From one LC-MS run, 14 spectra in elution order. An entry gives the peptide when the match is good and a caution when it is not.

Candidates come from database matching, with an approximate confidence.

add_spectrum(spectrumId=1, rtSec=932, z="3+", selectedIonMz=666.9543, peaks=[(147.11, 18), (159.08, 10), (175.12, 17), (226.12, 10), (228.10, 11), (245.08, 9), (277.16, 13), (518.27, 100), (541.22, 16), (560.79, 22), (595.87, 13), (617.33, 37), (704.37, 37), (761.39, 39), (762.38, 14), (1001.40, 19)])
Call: SPNYC[+57.0215]EEDAATGSVGTQGR
Posterior probability: 90%
Matched intensity: 65%
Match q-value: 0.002
Protein match: Protein Wnt-7b (Wnt7b, P28047)
Observed mass: 1997.841 Da
Labelled peaks: y5 at 518.27, y8 at 761.39, y7 at 704.37, y6 at 617.33, y1 at 175.12, int(TG) at 159.08, int(ED) at 245.08

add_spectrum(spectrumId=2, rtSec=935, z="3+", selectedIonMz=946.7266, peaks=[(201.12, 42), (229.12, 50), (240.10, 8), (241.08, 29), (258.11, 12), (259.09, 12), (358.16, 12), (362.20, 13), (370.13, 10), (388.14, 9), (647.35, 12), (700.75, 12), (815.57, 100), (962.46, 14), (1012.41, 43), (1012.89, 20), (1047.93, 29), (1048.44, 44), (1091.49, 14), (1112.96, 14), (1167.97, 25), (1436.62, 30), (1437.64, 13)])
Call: VEEEQEADEEDVSEEEAEDREGASK
Posterior probability: 90%
Matched intensity: 72%
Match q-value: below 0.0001
Protein match: Thioredoxin-related transmembrane protein 1 (Tmx1, Q8VBT0)
Observed mass: 2837.158 Da
Labelled peaks: b2 at 229.12, y19++ isotope at 1048.44, y18++ at 1012.41, a2 at 201.12, y13 at 1436.62, int(EE-H2O) at 241.08, y19++ at 1047.93, y21-NH3++ at 1167.97, y9 at 962.46, y10 at 1091.49, y4 at 362.20, int(EE) at 259.09, int(EQ) at 258.11, y6 at 647.35, b3 at 358.16, int(EEE-H2O) at 370.13, int(EEE) at 388.14, int(EQ-H2O) at 240.10

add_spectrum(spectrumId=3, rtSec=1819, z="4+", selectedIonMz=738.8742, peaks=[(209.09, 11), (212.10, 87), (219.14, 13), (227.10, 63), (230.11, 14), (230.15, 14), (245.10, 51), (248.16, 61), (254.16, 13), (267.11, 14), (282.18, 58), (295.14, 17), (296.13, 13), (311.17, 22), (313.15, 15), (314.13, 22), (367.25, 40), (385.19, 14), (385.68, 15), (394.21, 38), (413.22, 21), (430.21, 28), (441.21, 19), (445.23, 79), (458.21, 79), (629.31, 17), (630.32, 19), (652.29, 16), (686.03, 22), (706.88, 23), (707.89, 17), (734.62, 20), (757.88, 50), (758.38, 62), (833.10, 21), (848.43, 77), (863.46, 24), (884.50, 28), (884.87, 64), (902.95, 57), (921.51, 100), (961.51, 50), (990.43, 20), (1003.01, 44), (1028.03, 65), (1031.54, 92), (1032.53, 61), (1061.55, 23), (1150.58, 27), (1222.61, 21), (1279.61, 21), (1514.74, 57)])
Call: M[+15.9949]PNVPNTQPAIMKPTEEHPAYTQITK
Posterior probability: 60%
Observed mass: 2951.468 Da
Labelled peaks: y8 at 921.51, b4 at 458.21, y18++ at 1028.03, y13++ isotope at 758.38, y2 at 248.16, int(PAI) at 282.18, y13 at 1514.74, b2 at 245.10, y13++ at 757.88, b4-CH4SO at 394.21, a4 at 430.21, int(PNV) at 311.17, int(PAIM) at 413.22, precursor-NH3++++ at 734.62, int(PNTQ) at 441.21, b3-CH4SO at 295.14, int(PNT) at 313.15, y2-H2O at 230.15

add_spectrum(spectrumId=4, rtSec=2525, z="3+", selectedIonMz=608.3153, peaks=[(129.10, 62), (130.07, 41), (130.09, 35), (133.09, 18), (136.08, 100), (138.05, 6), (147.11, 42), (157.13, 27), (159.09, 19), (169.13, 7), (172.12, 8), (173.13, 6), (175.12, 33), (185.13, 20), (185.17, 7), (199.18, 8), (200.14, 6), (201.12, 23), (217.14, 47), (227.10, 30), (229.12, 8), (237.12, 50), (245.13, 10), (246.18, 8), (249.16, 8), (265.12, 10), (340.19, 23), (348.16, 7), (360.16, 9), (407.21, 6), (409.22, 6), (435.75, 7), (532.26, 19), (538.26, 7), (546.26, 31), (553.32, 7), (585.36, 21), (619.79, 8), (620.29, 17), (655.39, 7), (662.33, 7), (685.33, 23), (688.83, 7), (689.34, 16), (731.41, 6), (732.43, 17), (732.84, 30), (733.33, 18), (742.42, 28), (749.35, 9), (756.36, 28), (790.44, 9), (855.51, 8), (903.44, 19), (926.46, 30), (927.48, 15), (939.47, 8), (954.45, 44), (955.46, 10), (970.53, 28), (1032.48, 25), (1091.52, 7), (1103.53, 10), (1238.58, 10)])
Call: VREWYGYHFPELVK
Posterior probability: 90%
Matched intensity: 39%
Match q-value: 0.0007
Protein match: Nucleolar protein 56 (Nop56, Q9D6Z1)
Observed mass: 1821.924 Da
Labelled peaks: immonium Y at 136.08, y1-H2O at 129.10, b7 at 954.45, y1 at 147.11, y1-NH3 at 130.09, b8++ at 546.26, b11++ at 732.84, a7 at 926.46, int(PEL) at 340.19, y5 at 585.36, immonium W at 159.09, y6 at 732.43, b9 at 1238.58, y2 at 246.18, b9++ at 619.79

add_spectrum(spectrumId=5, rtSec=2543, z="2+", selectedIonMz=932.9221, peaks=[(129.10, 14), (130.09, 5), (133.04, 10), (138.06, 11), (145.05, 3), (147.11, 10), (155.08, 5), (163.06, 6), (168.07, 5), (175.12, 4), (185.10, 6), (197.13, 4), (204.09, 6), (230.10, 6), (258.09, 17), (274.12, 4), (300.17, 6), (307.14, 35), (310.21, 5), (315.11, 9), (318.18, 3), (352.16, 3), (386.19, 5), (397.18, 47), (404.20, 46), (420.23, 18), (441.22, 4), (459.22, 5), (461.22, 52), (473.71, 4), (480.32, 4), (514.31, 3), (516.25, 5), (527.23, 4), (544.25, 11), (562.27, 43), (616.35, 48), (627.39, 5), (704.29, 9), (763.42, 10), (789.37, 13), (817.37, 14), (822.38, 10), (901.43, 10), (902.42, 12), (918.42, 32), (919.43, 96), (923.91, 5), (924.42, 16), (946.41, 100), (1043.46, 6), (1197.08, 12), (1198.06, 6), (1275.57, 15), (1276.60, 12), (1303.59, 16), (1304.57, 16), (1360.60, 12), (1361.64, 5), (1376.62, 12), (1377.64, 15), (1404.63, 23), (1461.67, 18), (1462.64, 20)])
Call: EKEISDDEAEEEKGEK
Posterior probability: 40%
Close rivals: KEEISDDEAEEEKGEK, 20%
Observed mass: 1863.830 Da
Labelled peaks (top candidate): b8 at 946.41, y8 at 919.43, a8 at 918.42, precursor-NH3++ at 924.42, y1-H2O at 129.10, b7 at 817.37, a7 at 789.37, y8-NH3 at 902.42, y1 at 147.11, y8-H2O at 901.43, precursor-H2O++ at 923.91, y1-NH3 at 130.09, b8++ at 473.71

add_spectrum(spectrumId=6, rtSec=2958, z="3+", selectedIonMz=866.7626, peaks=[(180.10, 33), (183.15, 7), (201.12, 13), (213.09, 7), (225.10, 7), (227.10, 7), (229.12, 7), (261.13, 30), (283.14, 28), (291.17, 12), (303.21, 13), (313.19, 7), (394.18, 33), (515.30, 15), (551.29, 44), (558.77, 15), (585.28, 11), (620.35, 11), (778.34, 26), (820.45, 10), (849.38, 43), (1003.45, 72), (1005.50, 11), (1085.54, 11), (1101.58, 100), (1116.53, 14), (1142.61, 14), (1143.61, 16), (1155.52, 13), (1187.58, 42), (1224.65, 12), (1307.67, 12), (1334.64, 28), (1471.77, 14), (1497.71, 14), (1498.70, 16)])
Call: EVDRYDAPGIAFYPGQAQLLSC[+57.0215]K
Posterior probability: 90%
Matched intensity: 69%
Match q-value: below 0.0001
Protein match: Proton-activated chloride channel (Pacc1, Q9D771)
Observed mass: 2597.266 Da
Labelled peaks: y10 at 1101.58, b9 at 1003.45, y10++ at 551.29, b7 at 849.38, b11 at 1187.58, y3 at 394.18, int(YP) at 261.13, int(PGQ) at 283.14, b12 at 1334.64, b6 at 778.34, b10++ at 558.77, b13 at 1497.71, b10 at 1116.53, a2 at 201.12, y5 at 620.35, int(AQL) at 313.19, b2 at 229.12

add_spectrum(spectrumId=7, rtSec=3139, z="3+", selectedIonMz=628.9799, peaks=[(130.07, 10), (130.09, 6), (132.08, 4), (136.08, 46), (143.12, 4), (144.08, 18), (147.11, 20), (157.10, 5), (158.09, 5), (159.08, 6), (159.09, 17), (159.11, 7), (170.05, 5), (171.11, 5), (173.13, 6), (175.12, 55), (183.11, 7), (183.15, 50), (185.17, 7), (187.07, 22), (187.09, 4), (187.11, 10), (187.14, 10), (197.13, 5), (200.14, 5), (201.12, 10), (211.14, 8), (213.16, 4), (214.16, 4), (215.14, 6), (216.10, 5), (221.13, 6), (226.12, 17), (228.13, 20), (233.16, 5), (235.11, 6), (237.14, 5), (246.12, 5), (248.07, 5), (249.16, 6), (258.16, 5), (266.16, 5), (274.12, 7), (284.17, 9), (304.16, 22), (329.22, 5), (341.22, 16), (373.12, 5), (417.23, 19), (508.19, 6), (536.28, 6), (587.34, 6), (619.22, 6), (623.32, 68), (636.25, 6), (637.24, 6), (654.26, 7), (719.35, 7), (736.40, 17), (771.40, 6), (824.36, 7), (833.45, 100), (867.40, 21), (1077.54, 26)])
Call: QM[+15.9949]NYTIGEVPISFVDR
Posterior probability: 90%
Matched intensity: 59%
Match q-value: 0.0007
Protein match: Dolichol-phosphate mannosyltransferase subunit 1 (Dpm1, O70152)
Observed mass: 1883.918 Da
Labelled peaks: y7 at 833.45, y5 at 623.32, y1 at 175.12, int(PI-CO) at 183.15, immonium Y at 136.08, int(GE) at 187.07, y7++ at 417.23, y6 at 736.40, int(TI-CO) at 187.14, int(IS) at 201.12, int(PI) at 211.14, int(IS-H2O) at 183.11, b5 at 654.26, b7 at 824.36, y4 at 536.28, int(TI) at 215.14, int(SF) at 235.11, b5-NH3 at 637.24, int(IS-CO) at 173.13, int(GE-CO) at 159.08, b5-H2O at 636.25, int(VP) at 197.13, b3-NH3 at 373.12, int(IG) at 171.11, y1-NH3 at 158.09, int(IG-CO) at 143.12

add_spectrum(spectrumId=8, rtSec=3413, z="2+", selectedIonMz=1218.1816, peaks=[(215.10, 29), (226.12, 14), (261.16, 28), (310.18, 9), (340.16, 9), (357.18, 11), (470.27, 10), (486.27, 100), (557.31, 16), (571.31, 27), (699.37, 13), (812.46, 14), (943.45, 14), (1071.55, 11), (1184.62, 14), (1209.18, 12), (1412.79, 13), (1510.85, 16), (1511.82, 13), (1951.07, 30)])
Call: [+42.0106]-ATLKDQLIVNLLKEEQAPQNK
Posterior probability: 99%
Matched intensity: 80%
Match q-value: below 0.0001
Protein match: L-lactate dehydrogenase A chain (Ldha, P06151)
Observed mass: 2434.349 Da
Labelled peaks: y4 at 486.27, b2 at 215.10, y2 at 261.16, b5 at 571.31, y5 at 557.31, y8 at 943.45, b7 at 812.46, int(PQ) at 226.12, y10 at 1184.62, b6 at 699.37, precursor-H2O++ at 1209.18, int(DQL) at 357.18, y9 at 1071.55, b3-H2O at 310.18, int(PQN) at 340.16

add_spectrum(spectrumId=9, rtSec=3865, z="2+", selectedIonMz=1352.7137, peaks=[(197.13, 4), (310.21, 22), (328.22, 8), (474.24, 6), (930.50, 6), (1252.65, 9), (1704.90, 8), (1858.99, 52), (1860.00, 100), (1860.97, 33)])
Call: LTLVC[+57.0215]STAPGPLELDLTGDLESFKK
Posterior probability: 60%
Observed mass: 2703.413 Da
Labelled peaks: y17 isotope at 1860.00, y17 at 1858.99, b3-H2O at 310.21, y11 at 1252.65, b3 at 328.22, y15 at 1704.90, int(TLVC[+57.0215]) at 474.24, b2-H2O at 197.13

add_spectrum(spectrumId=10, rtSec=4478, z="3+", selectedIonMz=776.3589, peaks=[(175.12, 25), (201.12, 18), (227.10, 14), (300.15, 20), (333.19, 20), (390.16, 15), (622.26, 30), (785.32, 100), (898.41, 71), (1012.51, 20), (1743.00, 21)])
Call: LADYPEYMWFLLYC[+57.0215]EGTR
Posterior probability: 90%
Matched intensity: 83%
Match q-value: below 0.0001
Protein match: 1-acyl-sn-glycerol-3-phosphate acyltransferase gamma (Agpat3, Q9D517)
Observed mass: 2326.055 Da
Labelled peaks: y6 at 785.32, y7 at 898.41, y5 at 622.26, y1 at 175.12, b3 at 300.15, y3 at 333.19, int(YPE) at 390.16, int(PE) at 227.10

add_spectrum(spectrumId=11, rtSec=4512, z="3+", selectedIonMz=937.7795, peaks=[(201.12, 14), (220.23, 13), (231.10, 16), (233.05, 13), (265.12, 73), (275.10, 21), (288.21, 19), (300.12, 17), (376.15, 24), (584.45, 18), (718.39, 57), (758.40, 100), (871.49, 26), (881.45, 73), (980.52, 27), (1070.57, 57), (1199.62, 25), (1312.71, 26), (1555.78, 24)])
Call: EYTESMC[+57.0215]LLENELEAQLGEFHLR
Posterior probability: 90%
Matched intensity: 64%
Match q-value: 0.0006
Protein match: Rho family-interacting cell polarization regulator 1 (Ripor1, Q68FE6)
Observed mass: 2810.317 Da
Labelled peaks: y6 at 758.40, a2 at 265.12, y9 at 1070.57, y7 at 871.49, y11 at 1312.71, y10 at 1199.62, b3-H2O at 376.15, y13 at 1555.78, b2-H2O at 275.10, y2 at 288.21, int(TE) at 231.10

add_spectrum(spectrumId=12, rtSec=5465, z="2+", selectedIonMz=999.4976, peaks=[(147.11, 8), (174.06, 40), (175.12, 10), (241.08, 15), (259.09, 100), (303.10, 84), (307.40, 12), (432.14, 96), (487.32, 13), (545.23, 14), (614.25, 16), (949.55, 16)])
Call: [+42.0106]-MEELSMANTMFALNLLK
Posterior probability: 90%
Matched intensity: 95%
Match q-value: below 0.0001
Protein match: Plasminogen activator inhibitor 2, macrophage (Serpinb2, P12388)
Observed mass: 1996.981 Da
Labelled peaks: int(EE) at 259.09, b3 at 432.14, b2 at 303.10, b1 at 174.06, y8 at 949.55, b5-H2O at 614.25, int(EE-H2O) at 241.08, b4 at 545.23, y4 at 487.32, y1 at 147.11

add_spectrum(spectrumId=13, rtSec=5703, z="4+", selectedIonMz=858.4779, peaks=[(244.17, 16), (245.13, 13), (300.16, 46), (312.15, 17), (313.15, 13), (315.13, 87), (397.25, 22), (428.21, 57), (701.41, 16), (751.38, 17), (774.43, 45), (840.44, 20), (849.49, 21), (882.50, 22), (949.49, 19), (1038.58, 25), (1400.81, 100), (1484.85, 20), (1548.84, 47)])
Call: DAQIADILSTAGTVVTITIM[+15.9949]PTFIFEHIIKR
Posterior probability: 60%
Observed mass: 3429.882 Da
Labelled peaks: y11 at 1400.81, b3 at 315.13, b4 at 428.21, int(IAD) at 300.16, y12++ at 774.43, b8 at 840.44

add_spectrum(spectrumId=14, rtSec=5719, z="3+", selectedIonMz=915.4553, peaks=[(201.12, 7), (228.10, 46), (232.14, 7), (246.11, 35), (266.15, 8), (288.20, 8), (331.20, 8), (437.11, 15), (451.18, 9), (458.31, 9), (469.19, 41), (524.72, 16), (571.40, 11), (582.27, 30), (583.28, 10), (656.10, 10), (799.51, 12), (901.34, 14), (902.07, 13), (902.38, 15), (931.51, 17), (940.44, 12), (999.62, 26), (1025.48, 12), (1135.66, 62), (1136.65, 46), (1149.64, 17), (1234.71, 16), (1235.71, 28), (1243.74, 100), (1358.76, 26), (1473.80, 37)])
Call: M[+15.9949]EC[+57.0215]APPAAGFLYWVGASTIAYLALR
Posterior probability: 60%
Observed mass: 2743.344 Da
Labelled peaks: y11 at 1135.66, y12 at 1234.71, b3 at 437.11, b9 at 901.34, y2 at 288.20

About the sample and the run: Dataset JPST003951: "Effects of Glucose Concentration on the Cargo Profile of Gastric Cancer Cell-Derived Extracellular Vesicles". This one is from Mus musculus. The study asks how glucose availability shapes the cargo of extracellular vesicles released by gastric cancer cells. GAN-KP mouse gastric cancer cells were cultured in normal glucose, high glucose or long-term high glucose (a model of chronic diabetes), and EVs from the conditioned media were profiled by proteomics and transcriptomics. Sample details: strain: GAN-KP gastric cancer cells; material: extracellular vesicles from conditioned medium. Proteolysis: trypsin. What were the spectra measured on? Q Exactive.